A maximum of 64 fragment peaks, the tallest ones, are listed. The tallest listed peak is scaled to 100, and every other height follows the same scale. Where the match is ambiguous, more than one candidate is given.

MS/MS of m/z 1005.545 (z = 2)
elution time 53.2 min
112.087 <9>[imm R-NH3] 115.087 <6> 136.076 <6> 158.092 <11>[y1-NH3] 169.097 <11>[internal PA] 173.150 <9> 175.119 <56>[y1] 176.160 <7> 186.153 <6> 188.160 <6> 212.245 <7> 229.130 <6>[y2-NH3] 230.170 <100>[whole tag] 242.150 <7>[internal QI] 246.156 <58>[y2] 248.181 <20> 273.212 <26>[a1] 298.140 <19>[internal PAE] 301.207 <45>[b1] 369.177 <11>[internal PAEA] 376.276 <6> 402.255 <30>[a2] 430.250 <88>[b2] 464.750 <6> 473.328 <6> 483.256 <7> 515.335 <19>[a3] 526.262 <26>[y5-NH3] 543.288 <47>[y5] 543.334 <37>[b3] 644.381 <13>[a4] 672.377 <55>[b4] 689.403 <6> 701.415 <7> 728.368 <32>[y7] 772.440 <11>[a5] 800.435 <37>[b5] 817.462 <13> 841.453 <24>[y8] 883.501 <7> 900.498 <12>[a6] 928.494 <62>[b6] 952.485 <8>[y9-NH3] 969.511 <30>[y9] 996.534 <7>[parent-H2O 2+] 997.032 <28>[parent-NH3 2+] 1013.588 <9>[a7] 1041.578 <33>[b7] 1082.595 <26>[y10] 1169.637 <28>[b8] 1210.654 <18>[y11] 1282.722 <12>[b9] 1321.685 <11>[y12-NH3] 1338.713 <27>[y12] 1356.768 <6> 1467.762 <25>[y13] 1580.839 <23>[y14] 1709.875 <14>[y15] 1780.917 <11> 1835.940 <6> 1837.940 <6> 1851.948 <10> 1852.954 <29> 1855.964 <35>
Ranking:
#1 (tmt)-AELEQQIQLGQPAEAR, 99%
Modifications: a TMT 6/10/11-plex tag on the N-terminus | Elemental formula: C83[13C]4H145N24[15N]O29 | Intensity explained: 83% | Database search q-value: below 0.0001 | Neutral mass: 2009.075 Da | Residues whose order the peaks leave open: G10-Q11, P12-E14

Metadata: Sample from Synechococcus elongatus PCC 7942 = FACHB-805. Proteins were digested with trypsin. Instrument of acquisition: Q Exactive HF.